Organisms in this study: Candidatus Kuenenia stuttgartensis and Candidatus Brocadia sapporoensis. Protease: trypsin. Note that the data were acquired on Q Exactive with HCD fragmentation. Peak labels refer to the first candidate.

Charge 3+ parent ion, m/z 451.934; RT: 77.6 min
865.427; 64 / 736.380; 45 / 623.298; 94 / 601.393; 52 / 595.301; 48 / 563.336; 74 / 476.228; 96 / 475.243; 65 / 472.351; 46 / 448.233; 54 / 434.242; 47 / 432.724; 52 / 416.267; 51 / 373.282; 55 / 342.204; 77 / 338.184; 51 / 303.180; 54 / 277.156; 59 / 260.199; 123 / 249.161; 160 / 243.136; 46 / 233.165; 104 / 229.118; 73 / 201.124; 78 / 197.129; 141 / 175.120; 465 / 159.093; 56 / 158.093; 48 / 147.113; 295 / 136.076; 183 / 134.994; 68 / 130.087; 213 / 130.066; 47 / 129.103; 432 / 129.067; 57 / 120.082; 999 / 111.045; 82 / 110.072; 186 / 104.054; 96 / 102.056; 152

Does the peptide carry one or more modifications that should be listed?
No, nothing to report.

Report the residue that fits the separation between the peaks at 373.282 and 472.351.
Gap: 99.069 | Match: valine (V) | Residue mass: 99.068

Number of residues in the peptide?
The peptide has 11 residues.

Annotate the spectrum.
120.08 -> imm. F | 129.10 -> y1-H2O+ | 147.11 -> y1+ | 130.09 -> y1-NH3+ | 110.07 -> imm. H | 102.06 -> imm. E | 260.20 -> y2+ | 476.23 -> b4-NH3+ | 623.30 -> b5-NH3+ | 201.12 -> internal EV-CO | 342.20 -> internal IEV | 229.12 -> internal EV | 475.24 -> b4-H2O+ | 865.43 -> b7-NH3+ | 373.28 -> y3+ | 432.72 -> b7-H2O++ | 601.39 -> y5+ | 338.18 -> b3-H2O+ | 243.14 -> internal IE | 472.35 -> y4+ | 736.38 -> b6-NH3+

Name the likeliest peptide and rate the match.
1. QINHFIEVLLK: 0.90

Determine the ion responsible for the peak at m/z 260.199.
Assignment for m/z 260.199: y2+, i.e. the last 2 residues (LK), charge 1+.

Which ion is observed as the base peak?
m/z 120.082: imm. F, the immonium ion of phenylalanine.

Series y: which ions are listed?
y1, y2, y3, y4 and y5.

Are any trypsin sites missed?
None were missed.